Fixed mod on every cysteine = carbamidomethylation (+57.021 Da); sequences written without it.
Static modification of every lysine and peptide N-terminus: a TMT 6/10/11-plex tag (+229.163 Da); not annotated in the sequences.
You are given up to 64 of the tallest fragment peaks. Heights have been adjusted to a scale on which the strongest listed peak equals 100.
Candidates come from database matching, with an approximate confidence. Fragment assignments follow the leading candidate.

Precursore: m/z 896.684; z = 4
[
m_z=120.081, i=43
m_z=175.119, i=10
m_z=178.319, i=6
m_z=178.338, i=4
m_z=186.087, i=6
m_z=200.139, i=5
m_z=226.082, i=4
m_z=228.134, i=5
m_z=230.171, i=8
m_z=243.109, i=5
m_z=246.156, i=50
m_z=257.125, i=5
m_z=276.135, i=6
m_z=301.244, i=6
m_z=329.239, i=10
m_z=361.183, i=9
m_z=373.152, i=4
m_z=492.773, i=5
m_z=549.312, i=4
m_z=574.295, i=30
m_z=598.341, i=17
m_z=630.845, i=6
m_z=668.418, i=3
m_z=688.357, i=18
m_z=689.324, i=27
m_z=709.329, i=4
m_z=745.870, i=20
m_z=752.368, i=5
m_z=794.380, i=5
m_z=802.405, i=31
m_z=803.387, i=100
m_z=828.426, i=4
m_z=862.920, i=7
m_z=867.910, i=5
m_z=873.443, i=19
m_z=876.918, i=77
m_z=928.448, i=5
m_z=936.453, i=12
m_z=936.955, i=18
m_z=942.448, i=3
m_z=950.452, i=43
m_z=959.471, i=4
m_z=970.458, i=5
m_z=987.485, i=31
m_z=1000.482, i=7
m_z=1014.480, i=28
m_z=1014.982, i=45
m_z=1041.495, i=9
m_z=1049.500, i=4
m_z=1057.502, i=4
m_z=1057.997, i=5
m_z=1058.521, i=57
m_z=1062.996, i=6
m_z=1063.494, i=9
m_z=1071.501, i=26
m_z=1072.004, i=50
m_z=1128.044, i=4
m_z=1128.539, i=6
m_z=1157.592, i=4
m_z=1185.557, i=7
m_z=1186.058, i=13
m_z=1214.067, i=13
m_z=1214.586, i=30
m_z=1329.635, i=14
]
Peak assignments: imm. F (120.081), y1+ (175.119), int(AN) (186.087), int(NL-CO) (200.139), int(NL) (228.134), cleaved tag (230.171), int(QN) (243.109), y2+ (246.156), int(ANA) (257.125), int(FQ) (276.135), a1+ (301.244), b1+ (329.239), y3+ (361.183), b7++ (492.773), b8++ (549.312), y5+ (574.295), b4+ (598.341), b9++ (630.845), b10++ (688.357), y6+ (689.324), b11++ (745.870), b12-H2O++ (794.380), y7+ (802.405), b12++ (803.387), b6+ (828.426), b13-H2O++ (867.910), y8+ (873.443), b13++ (876.918), b14++ (950.452), y9-NH3+ (970.458), y9+ (987.485), b15++ (1014.480), b15++ iso1 (1014.982), y10-NH3+ (1041.495), y10+ (1058.521), b16-NH3++ (1062.996), b16-NH3++ iso1 (1063.494), b16++ (1071.501), b16++ iso1 (1072.004), b17++ (1128.044), b17++ iso1 (1128.539), y11+ (1157.592), b18++ (1185.557), b18++ iso1 (1186.058), b19++ (1214.067), y13+ (1329.635)
Proposed peptides:
#1 VGPDTERIYDDDFFQNLDGVANALDNVDAR | 0.99
Modifications: only the fixed ones | Formula: C152[13C]4H236N41[15N]O55 | Monoisotopic mass: 3582.7066 Da | Backbone bonds with an ion: 25 of 29 | Protein match: Ubiquitin-like modifier-activating enzyme 1 (UBA1, P22314) | Protein positions: 552-581 | Taxon: Homo sapiens | Residues the ladder does not order: G2-D4, T5-E6, N26-V27

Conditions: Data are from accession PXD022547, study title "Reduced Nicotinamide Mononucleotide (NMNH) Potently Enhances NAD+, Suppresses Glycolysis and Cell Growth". Species of origin: Homo sapiens. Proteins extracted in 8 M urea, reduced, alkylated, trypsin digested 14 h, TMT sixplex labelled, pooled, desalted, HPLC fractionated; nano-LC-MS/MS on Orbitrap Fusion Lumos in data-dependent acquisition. Experimental condition: material: cultured cells. The digestion used trypsin. Fragmentation: HCD; instrument: Orbitrap Fusion Lumos.